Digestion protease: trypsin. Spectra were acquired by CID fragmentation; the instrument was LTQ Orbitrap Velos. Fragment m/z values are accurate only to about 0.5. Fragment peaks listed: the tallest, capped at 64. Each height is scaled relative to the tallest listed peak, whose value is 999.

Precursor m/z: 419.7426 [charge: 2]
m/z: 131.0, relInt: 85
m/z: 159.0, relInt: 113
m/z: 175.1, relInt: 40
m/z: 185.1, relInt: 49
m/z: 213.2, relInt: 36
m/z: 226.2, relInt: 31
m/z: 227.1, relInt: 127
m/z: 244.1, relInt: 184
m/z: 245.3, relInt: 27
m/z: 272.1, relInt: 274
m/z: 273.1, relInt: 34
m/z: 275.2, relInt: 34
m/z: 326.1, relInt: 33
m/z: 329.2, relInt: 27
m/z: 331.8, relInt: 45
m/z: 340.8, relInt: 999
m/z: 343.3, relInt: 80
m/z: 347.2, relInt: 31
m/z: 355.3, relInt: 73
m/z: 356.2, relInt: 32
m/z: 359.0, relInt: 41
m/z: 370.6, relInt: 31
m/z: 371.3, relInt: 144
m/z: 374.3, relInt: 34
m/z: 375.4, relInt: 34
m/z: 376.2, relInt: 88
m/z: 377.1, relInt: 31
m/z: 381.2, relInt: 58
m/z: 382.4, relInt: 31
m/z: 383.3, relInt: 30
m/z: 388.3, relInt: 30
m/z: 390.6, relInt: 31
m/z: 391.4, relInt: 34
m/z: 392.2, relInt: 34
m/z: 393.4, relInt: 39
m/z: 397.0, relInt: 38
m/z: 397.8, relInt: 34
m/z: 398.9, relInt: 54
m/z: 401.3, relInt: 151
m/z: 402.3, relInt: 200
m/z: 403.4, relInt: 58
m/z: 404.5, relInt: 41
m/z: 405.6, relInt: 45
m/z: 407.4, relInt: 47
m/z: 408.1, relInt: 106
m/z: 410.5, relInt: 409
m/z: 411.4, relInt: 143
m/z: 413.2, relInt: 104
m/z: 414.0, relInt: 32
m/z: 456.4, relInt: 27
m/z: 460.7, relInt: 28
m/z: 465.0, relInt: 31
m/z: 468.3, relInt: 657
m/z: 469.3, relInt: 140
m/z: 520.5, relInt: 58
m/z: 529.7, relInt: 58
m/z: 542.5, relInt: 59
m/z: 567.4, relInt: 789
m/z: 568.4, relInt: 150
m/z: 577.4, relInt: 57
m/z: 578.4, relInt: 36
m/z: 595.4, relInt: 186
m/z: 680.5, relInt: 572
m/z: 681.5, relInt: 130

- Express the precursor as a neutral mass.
  Applying (m/z − 1.00728) × 2 yields 837.471 Da.

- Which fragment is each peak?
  {"a_2": 131.0, "b_2": 159.0, "y_2-NH3": 227.1, "y_2 or a_3": 244.1, "b_3": 272.1, "y_6^2": 340.8, "b_4": 371.3, "y_7^2": 376.2, "y_3": 381.2, "precursor-H2O^2": 410.5, "y_4": 468.3, "y_4 isotope": 469.3, "y_5": 567.4, "y_5 isotope": 568.4, "b_6-H2O": 577.4, "b_6": 595.4, "y_6": 680.5, "y_6 isotope": 681.5}

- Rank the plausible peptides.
  1. SALVSHPK	high

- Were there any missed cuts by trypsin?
  There are none.